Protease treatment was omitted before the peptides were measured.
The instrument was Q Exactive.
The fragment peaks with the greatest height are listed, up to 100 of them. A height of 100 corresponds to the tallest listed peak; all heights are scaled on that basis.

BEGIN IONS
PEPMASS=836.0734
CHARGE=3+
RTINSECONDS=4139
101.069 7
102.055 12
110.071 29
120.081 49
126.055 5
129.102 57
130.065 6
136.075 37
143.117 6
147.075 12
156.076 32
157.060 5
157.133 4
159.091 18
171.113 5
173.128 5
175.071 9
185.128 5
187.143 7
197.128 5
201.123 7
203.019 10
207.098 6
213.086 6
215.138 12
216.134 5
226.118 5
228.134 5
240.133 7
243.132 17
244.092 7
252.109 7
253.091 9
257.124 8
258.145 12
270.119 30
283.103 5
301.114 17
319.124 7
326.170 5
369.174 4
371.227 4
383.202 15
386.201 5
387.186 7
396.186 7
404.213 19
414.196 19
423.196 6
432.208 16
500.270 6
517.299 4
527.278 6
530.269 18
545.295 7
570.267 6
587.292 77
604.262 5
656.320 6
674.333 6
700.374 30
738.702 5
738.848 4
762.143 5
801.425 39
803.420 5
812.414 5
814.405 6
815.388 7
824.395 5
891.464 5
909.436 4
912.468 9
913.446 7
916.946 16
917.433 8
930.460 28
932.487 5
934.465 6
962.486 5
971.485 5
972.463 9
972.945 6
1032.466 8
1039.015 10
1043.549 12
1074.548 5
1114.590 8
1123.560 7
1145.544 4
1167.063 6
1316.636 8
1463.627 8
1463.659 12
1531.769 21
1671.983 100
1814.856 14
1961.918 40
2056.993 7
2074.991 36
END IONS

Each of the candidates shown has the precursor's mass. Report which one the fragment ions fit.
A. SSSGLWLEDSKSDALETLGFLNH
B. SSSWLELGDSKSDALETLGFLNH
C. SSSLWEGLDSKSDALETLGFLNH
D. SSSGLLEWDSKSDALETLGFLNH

Option D. How many b and y ions does each candidate match? 17 for A, 14 for B, 14 for C and 21 for D.

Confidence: 99%
Ion assignments: y1 (156.08); y2 (270.12); y3 (383.20); y4 (530.27); y5 (587.29); y6 (700.37); y7 (801.43); y8 (930.46); y9 (1043.55); y10 (1114.59); y12 (1316.64); y14 (1531.77); y16++ (916.95); y17 (1961.92); y18 (2074.99); b2 (175.07); b4 (319.12); b5 (432.21); b6 (545.30); b7 (674.33); b14 (1463.66); y2-H2O (252.11); y2-NH3 (253.09); y4-NH3++ (257.12); y5-NH3 (570.27); y8-NH3 (913.45); y15-NH3++ (815.39); y16-H2O (1814.86); y17-H2O++ (972.46); y17-NH3++ (972.95); y18-H2O (2056.99); b2-H2O (157.06); b3-H2O (244.09); b4-H2O (301.11); b5-H2O (414.20); b6-H2O (527.28); b7-H2O (656.32); b22-H2O++ (1167.06); a2 (147.08); a5 (404.21); a6 (517.30); int GL-CO (143.12); int AL-CO (157.13); int GL (171.11); int AL (185.13); int TL-CO (187.14); int TL-H2O (197.13); int TL (215.14); int SK (216.13); int LN (228.13); int SGL-H2O (240.13); int LE (243.13); int SGL (258.15); int SGLL (371.23); int SDAL (387.19); immonium E (102.06); immonium H (110.07); immonium F (120.08); immonium W (159.09)